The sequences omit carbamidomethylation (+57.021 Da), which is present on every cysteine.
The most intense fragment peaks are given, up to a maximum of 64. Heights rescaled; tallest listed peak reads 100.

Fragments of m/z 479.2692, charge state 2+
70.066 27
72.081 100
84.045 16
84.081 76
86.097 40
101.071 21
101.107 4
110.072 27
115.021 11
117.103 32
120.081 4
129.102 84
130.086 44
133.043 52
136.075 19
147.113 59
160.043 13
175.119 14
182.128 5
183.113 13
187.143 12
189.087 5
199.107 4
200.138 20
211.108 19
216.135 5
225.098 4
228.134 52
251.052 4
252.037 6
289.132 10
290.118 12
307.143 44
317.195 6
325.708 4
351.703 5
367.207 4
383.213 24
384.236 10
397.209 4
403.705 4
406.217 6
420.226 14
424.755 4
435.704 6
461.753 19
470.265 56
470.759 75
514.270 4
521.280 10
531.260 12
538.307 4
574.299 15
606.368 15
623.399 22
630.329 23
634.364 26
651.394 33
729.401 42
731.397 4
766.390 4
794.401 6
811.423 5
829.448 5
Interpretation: QVRPGLCK
Certainty: 99%
PTMs: only the fixed ones; Molecular formula: C40H72N14O11S; Theoretical neutral mass: 956.5226 Da; Share of listed intensity explained: 73%; Cleavages seen: 5 of 7; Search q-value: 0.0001; Measured neutral mass: 956.524 Da
Fragment annotation:
immonium P: 70.066
immonium V: 72.081
immonium Q-NH3: 84.045
immonium K-NH3: 84.081
immonium L/I: 86.097
a1: 101.071
immonium K: 101.107
y1-H2O: 129.102
y1-NH3: 130.086
immonium C(cam): 133.043
y1: 147.113
a2: 200.138
b2-NH3: 211.108
b2: 228.134
y2-H2O: 289.132
y2-NH3: 290.118
y2: 307.143
b6-H2O^2: 317.195
b3-NH3: 367.207
b3: 384.236
b7-H2O^2: 397.209
b7^2: 406.217
y3: 420.226
precursor-H2O^2: 470.265
precursor-NH3^2: 470.759
b5-NH3: 521.280
b5: 538.307
y5: 574.299
a6: 623.399
b6-NH3: 634.364
b6: 651.394
b7-NH3: 794.401
b7: 811.423

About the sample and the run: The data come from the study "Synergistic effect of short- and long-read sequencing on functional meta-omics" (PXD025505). The study compares short-read, long-read and hybrid metagenomic assemblies for gene and protein prediction. For one human fecal sample from a healthy volunteer, metatranscriptomic and metaproteomic data were used to check the metagenome-based protein predictions. The single metaproteomic run is searched against the predicted protein databases. Experimental condition: organism: human gut metagenome; material: feces; clinical group: healthy; extract: protein fraction from sequential DNA/RNA/protein extraction, in-gel tryptic digest. enzyme=trypsin. Instrument = Q Exactive HF.